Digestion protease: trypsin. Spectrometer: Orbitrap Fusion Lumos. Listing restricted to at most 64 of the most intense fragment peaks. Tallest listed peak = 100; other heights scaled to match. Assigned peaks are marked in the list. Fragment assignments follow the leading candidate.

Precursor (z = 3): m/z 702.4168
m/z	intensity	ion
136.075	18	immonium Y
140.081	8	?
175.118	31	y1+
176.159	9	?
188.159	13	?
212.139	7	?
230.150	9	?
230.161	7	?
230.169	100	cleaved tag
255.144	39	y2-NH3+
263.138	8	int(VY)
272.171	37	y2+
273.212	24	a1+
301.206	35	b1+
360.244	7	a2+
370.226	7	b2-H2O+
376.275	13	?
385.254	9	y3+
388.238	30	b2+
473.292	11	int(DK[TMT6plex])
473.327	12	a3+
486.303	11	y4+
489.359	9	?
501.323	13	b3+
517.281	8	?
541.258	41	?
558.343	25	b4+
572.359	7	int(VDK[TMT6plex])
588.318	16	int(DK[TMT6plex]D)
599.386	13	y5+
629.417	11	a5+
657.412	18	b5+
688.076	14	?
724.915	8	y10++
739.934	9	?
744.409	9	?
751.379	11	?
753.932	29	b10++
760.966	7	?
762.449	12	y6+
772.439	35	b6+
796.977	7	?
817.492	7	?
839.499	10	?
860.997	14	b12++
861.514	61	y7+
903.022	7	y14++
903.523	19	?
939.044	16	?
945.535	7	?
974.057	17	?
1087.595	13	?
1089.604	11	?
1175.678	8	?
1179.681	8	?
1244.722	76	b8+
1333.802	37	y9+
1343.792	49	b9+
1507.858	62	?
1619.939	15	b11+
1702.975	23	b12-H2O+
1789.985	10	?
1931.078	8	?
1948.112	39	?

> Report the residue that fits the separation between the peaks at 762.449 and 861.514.
With a residue mass of 99.068, valine (V) matches the gap of 99.065.

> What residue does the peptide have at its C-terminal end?
Arginine (R).

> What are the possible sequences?
[TMT6plex]-ASLGVDK[TMT6plex]DVYLTIPR
ID confidence: 0.99

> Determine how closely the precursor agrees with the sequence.
Theoretical m/z 702.4172; mass error -0.6 ppm.